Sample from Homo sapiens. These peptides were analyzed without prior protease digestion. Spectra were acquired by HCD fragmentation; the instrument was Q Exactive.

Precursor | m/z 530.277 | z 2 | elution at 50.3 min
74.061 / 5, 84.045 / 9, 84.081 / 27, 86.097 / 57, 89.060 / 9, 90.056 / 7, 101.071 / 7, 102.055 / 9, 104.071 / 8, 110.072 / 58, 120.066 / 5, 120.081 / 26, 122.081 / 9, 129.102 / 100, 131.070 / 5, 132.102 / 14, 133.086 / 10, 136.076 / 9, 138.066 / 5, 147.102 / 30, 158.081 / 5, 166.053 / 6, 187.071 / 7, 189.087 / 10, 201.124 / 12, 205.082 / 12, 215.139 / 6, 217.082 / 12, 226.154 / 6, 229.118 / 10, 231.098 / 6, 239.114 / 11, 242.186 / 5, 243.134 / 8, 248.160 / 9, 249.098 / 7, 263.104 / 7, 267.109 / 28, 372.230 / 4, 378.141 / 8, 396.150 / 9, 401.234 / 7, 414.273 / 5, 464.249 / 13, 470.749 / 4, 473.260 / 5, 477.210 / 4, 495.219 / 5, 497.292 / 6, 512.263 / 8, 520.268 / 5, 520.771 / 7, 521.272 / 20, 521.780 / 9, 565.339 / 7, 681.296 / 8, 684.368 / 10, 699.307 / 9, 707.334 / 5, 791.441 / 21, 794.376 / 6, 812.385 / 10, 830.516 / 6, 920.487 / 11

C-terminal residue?
Threonine, symbol T.

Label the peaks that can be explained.
y1 +T (120.066), y2 +K (248.160), y5 +GFL (565.339), y7^2 +HV (401.234), b3 +EEH (396.150), b4 +V (495.219), b6 +GF (699.307), b7 +L (812.385), b8^2 +K (470.749), b3-H2O (378.141), b4-H2O (477.210), b6-H2O (681.296), b7-H2O (794.376), a1 (102.055), a2 (231.098), precursor-H2O^2 (521.272), imm T (74.061), imm E-H2O (84.045), imm K-NH3 (84.081), imm L/I (86.097), imm H (110.072), imm F (120.081)

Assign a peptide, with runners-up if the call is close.
EEHVGFLKT
Confidence: 99%

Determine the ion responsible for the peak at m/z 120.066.
What appears at m/z 120.066 is y1, namely the last residue (T), charge 1+.

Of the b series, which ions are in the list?
b3, b4, b6, b7 and b8.

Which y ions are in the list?
y1, y2, y5 and y7.